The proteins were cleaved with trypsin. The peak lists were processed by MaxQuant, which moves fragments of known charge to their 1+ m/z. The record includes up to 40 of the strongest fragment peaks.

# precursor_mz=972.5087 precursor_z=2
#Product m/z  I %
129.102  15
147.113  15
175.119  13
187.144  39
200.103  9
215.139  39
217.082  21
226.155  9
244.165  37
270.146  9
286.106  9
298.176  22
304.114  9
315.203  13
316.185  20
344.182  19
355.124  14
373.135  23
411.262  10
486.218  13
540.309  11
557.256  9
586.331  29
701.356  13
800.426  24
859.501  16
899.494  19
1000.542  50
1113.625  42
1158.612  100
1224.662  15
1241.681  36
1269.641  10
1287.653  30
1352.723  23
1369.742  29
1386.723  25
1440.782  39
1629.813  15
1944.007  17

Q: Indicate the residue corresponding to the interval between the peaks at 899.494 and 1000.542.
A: Spacing 101.048 -> threonine (T), residue mass 101.048.

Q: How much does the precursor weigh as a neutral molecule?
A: 1943.003 Da, the result of (m/z minus 1.00728) times 2.

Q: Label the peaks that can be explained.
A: y1-H2O at 129.10; y1 at 147.11; internal LT-CO at 187.14; internal AQ at 200.10; internal LT at 215.14; b2 at 217.08; y2-H2O at 226.16; y2 at 244.17; b3-H2O at 286.11; y3-NH3 at 298.18; b3 at 304.11; y3 at 315.20; b4-H2O at 373.14; b5-H2O at 486.22; b6-H2O at 557.26; y5 at 586.33; y6 at 701.36; y7 at 800.43; y8 at 899.49; y9 at 1000.54; y10 at 1113.63; y11-NH3 at 1224.66; y11 at 1241.68; y12-NH3 at 1352.72; y12 at 1369.74; y13 at 1440.78; b15 at 1629.81; parent at 1944.01

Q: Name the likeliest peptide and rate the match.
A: TDSSLAQQLTVVDRDAPK
Match confidence: 99%